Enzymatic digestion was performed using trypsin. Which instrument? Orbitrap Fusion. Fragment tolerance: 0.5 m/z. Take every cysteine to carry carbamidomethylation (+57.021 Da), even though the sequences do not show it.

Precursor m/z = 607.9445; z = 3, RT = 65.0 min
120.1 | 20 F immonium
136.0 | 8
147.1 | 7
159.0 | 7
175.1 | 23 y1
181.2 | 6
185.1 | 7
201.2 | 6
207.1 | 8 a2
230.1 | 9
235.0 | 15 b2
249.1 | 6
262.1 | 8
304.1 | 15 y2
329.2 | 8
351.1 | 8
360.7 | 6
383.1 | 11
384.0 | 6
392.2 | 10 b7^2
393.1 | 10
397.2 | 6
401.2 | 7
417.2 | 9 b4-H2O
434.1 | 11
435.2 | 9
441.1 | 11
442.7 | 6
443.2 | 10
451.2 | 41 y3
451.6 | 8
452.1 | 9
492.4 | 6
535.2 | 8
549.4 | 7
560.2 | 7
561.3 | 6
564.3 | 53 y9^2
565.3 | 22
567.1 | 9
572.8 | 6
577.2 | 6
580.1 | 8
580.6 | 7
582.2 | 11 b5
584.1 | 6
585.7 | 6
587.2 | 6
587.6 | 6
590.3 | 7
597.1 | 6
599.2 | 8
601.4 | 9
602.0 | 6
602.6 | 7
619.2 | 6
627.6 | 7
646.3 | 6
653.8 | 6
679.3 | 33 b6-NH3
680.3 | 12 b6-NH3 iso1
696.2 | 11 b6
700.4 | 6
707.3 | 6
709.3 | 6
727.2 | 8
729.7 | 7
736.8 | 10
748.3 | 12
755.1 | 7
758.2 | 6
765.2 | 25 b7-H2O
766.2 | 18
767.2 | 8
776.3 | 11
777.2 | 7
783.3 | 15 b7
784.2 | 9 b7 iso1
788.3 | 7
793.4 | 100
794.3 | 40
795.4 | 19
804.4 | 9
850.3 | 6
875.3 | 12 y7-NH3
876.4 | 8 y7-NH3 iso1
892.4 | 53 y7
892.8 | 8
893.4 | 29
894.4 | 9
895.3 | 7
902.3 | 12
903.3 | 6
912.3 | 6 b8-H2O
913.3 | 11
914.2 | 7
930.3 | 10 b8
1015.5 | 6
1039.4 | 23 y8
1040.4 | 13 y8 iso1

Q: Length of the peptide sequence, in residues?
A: Peptide length = 15 residues.

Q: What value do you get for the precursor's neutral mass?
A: 1820.812 Da, obtained as 3 × (m/z − 1.00728).

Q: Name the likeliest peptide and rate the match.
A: SM(ox)SIM(ox)NSFINDVFER [secure, 99%]

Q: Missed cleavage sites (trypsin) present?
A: None.